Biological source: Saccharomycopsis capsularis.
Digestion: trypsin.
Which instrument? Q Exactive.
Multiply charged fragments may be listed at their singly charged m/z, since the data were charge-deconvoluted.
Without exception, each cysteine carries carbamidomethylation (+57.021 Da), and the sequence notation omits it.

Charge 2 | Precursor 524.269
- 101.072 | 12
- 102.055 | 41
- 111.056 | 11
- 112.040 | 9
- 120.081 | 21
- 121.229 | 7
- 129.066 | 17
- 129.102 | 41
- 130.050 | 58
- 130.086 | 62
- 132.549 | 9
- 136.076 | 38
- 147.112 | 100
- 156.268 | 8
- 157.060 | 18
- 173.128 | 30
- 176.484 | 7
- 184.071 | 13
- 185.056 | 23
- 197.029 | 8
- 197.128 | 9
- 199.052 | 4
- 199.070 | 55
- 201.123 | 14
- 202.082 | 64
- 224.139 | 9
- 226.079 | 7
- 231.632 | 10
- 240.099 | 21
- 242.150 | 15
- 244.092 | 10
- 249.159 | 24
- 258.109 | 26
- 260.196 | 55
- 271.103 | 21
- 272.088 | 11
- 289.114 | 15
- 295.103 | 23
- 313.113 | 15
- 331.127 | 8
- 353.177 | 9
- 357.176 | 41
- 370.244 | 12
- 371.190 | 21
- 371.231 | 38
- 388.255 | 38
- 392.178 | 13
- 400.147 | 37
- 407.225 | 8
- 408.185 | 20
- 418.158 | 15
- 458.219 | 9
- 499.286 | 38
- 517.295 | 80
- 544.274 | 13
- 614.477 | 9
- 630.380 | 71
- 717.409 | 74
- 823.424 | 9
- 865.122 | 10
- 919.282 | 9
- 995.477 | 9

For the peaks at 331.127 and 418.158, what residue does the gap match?
Gap of 87.031 observed, consistent with residue mass 87.032 for serine (S).

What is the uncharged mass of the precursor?
From (m/z − 1.00728) × 2 we get 1046.523 Da.

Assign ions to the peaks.
147.112: y1 +K; 260.196: y2 +L; 388.255: y3 +Q; 517.295: y4 +E; 630.380: y5 +L; 717.409: y6 +S; 130.050: b1 +[Acetyl]-S; 331.127: b3 +SN; 418.158: b4 +S; 129.102: y1-H2O; 130.086: y1-NH3; 370.244: y3-H2O; 371.231: y3-NH3; 499.286: y4-H2O; 407.225: y7-H2O^2+; 199.070: b2-H2O; 313.113: b3-H2O; 400.147: b4-H2O; 102.055: a1; 173.128: internal SL-CO; 184.071: internal SN-H2O; 201.123: internal SL; 202.082: internal SN; 240.099: internal EQ-H2O; 242.150: internal QL; 258.109: internal EQ; 271.103: internal SNS-H2O; 289.114: internal SNS; 371.190: internal LEQ; 101.072: imm Q

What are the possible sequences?
[Acetyl]-SSNSLEQLK (very high, 99%)

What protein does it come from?
Transaldolase (DASC09_023230, A0AAV5QJH9, Saccharomycopsis crataegensis), residues 2 to 10.

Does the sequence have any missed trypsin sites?
Missed cleavages: none.

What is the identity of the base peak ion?
m/z 147.112, ion y1, the last residue (K), charge 1+.

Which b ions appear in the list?
b1, b3 and b4.